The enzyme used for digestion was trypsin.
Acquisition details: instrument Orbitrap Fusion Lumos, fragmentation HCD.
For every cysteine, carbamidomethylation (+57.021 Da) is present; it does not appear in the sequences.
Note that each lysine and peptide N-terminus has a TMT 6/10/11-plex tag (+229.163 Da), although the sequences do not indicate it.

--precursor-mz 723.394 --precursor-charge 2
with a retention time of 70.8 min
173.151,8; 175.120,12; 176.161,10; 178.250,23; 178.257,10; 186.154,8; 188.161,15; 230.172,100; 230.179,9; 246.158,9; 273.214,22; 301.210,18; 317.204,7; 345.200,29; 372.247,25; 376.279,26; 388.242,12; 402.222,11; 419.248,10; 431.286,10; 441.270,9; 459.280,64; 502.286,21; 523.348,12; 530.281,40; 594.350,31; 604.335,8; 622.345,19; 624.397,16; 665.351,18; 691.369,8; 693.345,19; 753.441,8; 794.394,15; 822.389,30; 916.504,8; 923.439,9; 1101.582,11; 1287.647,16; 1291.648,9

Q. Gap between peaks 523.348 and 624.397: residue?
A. gap=101.049; residue=threonine (T); residue mass=101.048

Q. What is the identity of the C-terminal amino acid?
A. K, that is, lysine.

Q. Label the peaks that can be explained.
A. 376.279 is y1 +K | 523.348 is y2 +F | 624.397 is y3 +T | 753.441 is y4 +E | 916.504 is y5 +Y | 1101.582 is y7 +GQ | 345.200 is b1 +D | 402.222 is b2 +G | 530.281 is b3 +Q | 693.345 is b4 +Y | 822.389 is b5 +E | 923.439 is b6 +T | 317.204 is a1 | 502.286 is a3 | 665.351 is a4 | 794.394 is a5 | 230.172 is whole tag

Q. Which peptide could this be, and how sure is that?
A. DGQYETFK (firm)